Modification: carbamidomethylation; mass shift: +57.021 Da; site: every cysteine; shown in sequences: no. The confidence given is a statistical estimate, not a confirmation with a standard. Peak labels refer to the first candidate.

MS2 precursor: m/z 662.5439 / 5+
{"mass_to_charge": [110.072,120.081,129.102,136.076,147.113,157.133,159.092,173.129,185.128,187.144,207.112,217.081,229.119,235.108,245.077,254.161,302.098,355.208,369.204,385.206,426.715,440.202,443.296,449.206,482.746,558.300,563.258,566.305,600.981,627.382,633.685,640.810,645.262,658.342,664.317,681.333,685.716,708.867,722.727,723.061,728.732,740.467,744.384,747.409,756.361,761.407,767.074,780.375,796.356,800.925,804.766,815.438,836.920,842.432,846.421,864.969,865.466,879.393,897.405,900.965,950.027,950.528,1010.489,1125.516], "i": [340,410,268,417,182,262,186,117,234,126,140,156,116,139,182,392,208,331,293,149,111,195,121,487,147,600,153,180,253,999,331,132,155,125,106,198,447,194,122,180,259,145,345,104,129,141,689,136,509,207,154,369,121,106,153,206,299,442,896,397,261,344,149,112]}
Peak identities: 627.382 [y6]; 897.405 [b8]; 767.074 [y22^3]; 796.356 [b7]; 449.206 [b8^2]; 685.716 [y20^3]; 879.393 [b8-18]; 254.161 [b2]; 815.438 [y15^2]; 950.528 [y18^2+i]; 110.072 [immonium H]; 355.208 [b3]; 633.685 [y18^3]; 865.466 [y16^2+i]; 129.102 [y1-18]; 157.133 [IA-28 internal]; 950.027 [y18^2]; 728.732 [y21^3]; 185.128 [IA internal]; 302.098 [DEG internal]; 864.969 [y16^2]; 681.333 [b6]; 440.202 [b8-18^2]; 147.113 [y1]; 245.077 [DE internal]; 566.305 [b5]; 217.081 [DT internal]; 804.766 [y23^3]; 563.258 [b10^2]; 1010.489 [b9]; 740.467 [y7]; 443.296 [y4]; 229.119 [LD internal]; 1125.516 [b10]
Candidates, best first: {"RPTPNDDTLDEGVGLVHSNIATEHIPSPAKK": "firm"}
Modifications: none | Calculated monoisotopic mass: 3307.6797 Da | Explained intensity: 64% | Backbone bonds with an ion: 16 of 30 | From protein: Hydroxymethylglutaryl-CoA synthase, cytoplasmic (HMGCS1, Q01581) | Residues: 469-499 | Order taken from the database: R1-P2, P4-N5, G12-V13, G14-L15, H17-H24, P26-S27, P28-K30

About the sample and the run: Sample species: Homo sapiens. Recorded for this sample: extract: whole proteome; method: triplex SILAC (light/medium/heavy), basic reversed-phase fractionation, Q Exactive; silac mix: light lenalidomide 1 uM, medium lenalidomide 10 uM, heavy DMSO; fraction: 04. Protease: trypsin. The technique used to fragment the peptides was HCD.